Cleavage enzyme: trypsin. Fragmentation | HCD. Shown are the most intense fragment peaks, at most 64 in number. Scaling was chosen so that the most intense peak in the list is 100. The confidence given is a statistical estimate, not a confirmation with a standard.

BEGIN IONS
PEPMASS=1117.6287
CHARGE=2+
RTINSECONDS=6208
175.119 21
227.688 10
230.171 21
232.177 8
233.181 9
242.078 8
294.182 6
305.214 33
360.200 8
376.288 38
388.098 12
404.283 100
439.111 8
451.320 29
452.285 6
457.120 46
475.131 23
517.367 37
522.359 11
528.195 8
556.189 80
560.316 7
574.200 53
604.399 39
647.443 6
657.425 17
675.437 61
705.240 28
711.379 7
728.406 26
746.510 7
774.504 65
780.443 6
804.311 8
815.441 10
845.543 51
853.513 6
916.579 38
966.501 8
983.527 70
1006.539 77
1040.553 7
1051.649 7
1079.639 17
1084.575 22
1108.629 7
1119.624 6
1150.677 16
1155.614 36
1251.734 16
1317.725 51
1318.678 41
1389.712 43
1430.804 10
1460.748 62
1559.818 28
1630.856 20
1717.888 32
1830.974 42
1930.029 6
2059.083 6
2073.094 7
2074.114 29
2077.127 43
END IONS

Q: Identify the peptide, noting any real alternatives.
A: (tmtpro)-VLSAVAAYATPASPASLGQR [near certain]

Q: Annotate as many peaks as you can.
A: 175.119 is y1+ | 305.214 is cleaved tag | 360.200 is y3+ | 376.288 is a1+ | 404.283 is b1+ | 517.367 is b2+ | 560.316 is y5+ | 604.399 is b3+ | 647.443 is a4+ | 657.425 is b4-H2O+ | 675.437 is b4+ | 711.379 is y7-NH3+ | 728.406 is y7+ | 746.510 is a5+ | 774.504 is b5+ | 815.441 is y8+ | 845.543 is b6+ | 916.579 is b7+ | 966.501 is y10-NH3+ | 983.527 is y10+ | 1051.649 is a8+ | 1079.639 is b8+ | 1084.575 is y11+ | 1108.629 is precursor-H2O++ | 1150.677 is b9+ | 1155.614 is y12+ | 1251.734 is b10+ | 1318.678 is y13+ | 1389.712 is y14+ | 1460.748 is y15+ | 1559.818 is y16+ | 1630.856 is y17+ | 1717.888 is y18+ | 1830.974 is y19+

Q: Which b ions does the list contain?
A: b1, b2, b3, b4, b5, b6, b7, b8, b9 and b10.